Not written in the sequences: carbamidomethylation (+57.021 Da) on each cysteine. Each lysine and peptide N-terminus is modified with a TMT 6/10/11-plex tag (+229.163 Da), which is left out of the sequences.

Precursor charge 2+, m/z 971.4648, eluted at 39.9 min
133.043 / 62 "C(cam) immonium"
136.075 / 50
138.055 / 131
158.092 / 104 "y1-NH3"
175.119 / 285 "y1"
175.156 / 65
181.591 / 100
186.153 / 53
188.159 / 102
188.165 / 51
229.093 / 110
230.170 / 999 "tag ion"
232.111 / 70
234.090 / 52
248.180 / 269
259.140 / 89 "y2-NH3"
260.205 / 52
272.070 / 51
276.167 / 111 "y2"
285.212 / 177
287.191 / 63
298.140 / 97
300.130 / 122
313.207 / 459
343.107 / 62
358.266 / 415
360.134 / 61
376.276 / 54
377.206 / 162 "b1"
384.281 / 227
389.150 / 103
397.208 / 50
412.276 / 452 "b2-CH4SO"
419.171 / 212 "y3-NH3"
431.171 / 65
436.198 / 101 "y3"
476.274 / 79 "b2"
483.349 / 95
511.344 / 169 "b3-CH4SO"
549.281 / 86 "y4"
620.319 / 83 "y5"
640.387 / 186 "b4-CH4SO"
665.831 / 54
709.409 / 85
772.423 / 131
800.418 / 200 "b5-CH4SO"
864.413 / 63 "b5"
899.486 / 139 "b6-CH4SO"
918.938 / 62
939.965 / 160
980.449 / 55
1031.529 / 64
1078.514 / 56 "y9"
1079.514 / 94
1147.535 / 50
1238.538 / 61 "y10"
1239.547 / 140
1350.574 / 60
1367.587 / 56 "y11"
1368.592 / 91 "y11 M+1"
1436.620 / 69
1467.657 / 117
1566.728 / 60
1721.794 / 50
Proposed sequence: M(ox)VVECVMNNAICTR
Est. probability: 99%
Elemental formula: C75[13C]4H137N22[15N]O25S4; Calculated monoisotopic mass: 1940.9143 Da; Precursor error: +0.4 ppm; Explained intensity: 46%; Bonds covered: 10 of 13; Protein match: Fatty acid-binding protein 5 (Fabp5, P55053); Residues: 116-129; Precursor neutral mass: 1940.915 Da; Order taken from the database: V6-N9

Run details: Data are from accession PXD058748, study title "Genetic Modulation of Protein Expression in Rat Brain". The sample was obtained from Rattus norvegicus. Experimental condition: material: whole brain. The protein sample was treated with trypsin for digestion. Spectra from Orbitrap Fusion, fragmentation method HCD.